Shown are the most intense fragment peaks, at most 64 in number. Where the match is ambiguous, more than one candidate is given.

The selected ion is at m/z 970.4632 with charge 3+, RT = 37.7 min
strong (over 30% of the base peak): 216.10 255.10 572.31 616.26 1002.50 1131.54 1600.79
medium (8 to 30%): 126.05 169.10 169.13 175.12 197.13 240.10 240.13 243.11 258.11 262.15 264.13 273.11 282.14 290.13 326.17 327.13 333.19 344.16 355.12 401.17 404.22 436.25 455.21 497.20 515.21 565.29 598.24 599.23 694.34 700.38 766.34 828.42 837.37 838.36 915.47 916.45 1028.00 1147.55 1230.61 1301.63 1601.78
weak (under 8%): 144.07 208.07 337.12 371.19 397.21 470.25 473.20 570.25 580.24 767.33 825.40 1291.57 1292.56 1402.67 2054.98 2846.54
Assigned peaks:
y1 +R: 175.12
y2 +S: 262.15
y3 +A: 333.19
y4 +A: 404.22
y6 +PA: 572.31
y7 +Q: 700.38
y8 +Q: 828.42
y9 +S: 915.47
y10 +S: 1002.50
y11 +E: 1131.54
y12 +V: 1230.61
y13 +A: 1301.63
y14 +T: 1402.67
y16 +PT: 1600.79
y20: 2054.98
y20(2+): 1028.00
y23(2+) +PAA: 1147.55
b1 +(ac)-T: 144.07
b2 +E: 273.11
b3 +Q: 401.17
b4 +N: 515.21
b5 +T: 616.26
b2-18: 255.10
b4-18: 497.20
b5-18: 598.24
b5-17: 599.23
b7-18: 766.34
b7-17: 767.33
b8-18: 837.37
b8-17: 838.36
b12-18: 1291.57
b12-17: 1292.56
internal PA: 169.10
internal PV-28: 169.13
internal PV: 197.13
internal NT: 216.10
internal EQ-18: 240.10
internal PAA: 240.13
internal QN: 243.11
internal EQ: 258.11
internal PVE: 326.17
internal QNT: 344.16
internal PTTA: 371.19
internal APVE: 397.21
internal PAAPV: 436.25
internal PVEE: 455.21
internal EQNT: 473.20
internal PAAPVE: 565.29
Candidate sequences:
* (ac)-TEQNTPAAPVEEPTTAVESSQQPAAASR, probability 0.99
Modifications: acetylation on the N-terminus
Formula: C120H193N35O49
Theoretical neutral mass: 2908.3686 Da
Precursor error: -0.3 ppm
Share of listed intensity explained: 85%
Backbone bonds with an ion: 20 of 27
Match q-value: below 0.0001
Precursor neutral mass: 2908.368 Da

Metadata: Enzyme: trypsin. Fragment spectra were generated by HCD and measured on Q Exactive.